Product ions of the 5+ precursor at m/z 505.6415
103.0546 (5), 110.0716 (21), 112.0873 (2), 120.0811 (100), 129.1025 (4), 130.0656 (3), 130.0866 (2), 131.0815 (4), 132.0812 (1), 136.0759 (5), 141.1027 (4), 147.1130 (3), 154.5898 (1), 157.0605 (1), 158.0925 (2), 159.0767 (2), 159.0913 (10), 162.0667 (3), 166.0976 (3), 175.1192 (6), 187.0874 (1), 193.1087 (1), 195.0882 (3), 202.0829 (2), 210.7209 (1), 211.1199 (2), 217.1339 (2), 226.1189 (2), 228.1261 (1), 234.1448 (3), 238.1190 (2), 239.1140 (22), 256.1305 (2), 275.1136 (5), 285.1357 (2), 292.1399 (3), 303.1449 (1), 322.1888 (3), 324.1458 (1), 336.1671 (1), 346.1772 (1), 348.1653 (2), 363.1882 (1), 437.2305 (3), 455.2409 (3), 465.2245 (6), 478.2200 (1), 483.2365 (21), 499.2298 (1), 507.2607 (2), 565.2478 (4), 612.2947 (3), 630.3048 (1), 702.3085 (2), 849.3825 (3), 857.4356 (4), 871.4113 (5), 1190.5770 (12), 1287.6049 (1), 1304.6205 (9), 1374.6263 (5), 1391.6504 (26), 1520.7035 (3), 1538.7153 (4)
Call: APSAWNLQHWHFTVFHSDESK
Certainty: fairly confident
PTMs: none; Elemental formula: C117H158N32O32; Calculated mass: 2523.1720 Da; Precursor error: -0.3 ppm; Matched intensity: 46%; Bonds covered: 8 of 20; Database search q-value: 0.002; Source protein: Putative NAD(P)H nitroreductase YodC (yodC, P81102); Protein positions: 38-58; Order not fixed by the main ion series: A1-S3, A4-V14
Assigned peaks:
ion	m/z
imm. H	110.07
imm. F	120.08
y(1)-H2O	129.10
y(1)-NH3	130.09
int(SA-CO)	131.08
a(2)	141.10
y(1)	147.11
int(SA)	159.08
imm. W	159.09
y(2)	234.14
b(3)-H2O	238.12
b(3)	256.13
int(HF)	285.14
int(HW)	324.15
y(3)	363.19
y(4)	478.22
y(5)	565.25
y(6)	702.31
y(7)	849.38

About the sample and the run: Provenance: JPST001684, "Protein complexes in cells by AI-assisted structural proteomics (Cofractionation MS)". This sample is of Bacillus subtilis subsp. subtilis str. 168 origin. Enzyme: trypsin. Instrument for these spectra: Q Exactive.